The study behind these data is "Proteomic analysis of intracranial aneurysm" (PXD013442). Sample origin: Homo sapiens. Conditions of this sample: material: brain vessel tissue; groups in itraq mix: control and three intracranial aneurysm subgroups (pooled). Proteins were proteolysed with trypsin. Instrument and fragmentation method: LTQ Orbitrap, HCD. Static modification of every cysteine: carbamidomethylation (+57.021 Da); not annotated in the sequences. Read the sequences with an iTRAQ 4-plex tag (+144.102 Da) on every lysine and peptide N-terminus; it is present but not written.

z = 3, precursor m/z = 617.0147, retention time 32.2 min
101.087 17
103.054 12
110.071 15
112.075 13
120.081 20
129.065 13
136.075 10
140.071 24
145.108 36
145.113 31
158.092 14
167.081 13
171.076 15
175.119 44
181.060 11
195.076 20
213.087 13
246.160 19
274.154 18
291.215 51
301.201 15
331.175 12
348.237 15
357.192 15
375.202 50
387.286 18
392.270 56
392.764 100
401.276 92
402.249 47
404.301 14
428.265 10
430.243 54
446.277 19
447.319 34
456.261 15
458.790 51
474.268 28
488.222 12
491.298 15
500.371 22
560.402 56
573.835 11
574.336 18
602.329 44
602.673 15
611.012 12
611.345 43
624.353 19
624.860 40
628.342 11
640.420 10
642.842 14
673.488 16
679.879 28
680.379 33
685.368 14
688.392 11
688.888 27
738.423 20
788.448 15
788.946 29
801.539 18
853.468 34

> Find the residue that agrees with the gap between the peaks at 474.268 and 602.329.
Observed difference: 128.061. Matching residue: glutamine (Q). Residue mass: 128.059.

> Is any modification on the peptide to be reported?
No, none to report.

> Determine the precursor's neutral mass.
Subtract 1.00728 from the m/z and multiply the result by 3: 1848.022 Da.

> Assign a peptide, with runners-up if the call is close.
- ETVQTTEDQILKR - 99%

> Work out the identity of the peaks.
y1-NH3+ at 158.092, y1+ at 175.119, a1+ at 246.160, b1+ at 274.154, b2-H2O+ at 357.192, b2+ at 375.202, y5-NH3++ at 392.764, y5++ at 401.276, a3+ at 446.277, y2+ at 447.319, b3-H2O+ at 456.261, y6++ at 458.790, b3+ at 474.268, y3+ at 560.402, y8++ at 573.835, a4+ at 574.336, b4+ at 602.329, precursor-H2O+++ at 611.012, precursor-NH3+++ at 611.345, y9++ at 624.353, y4+ at 673.488, y10-NH3++ at 679.879, y10-NH3++ isotope at 680.379, b5-H2O+ at 685.368, y10++ at 688.392, y12++ at 788.448, y5+ at 801.539

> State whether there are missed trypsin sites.
Missed sites: 1, after K12.

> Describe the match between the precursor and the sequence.
The mass error is +1.4 ppm, as the calculated m/z is 617.0138.

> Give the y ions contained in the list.
y1, y2, y3, y4, y5, y6, y8, y9, y10 and y12.

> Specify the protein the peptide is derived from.
Vinculin (VCL, P18206), residues 60 to 72.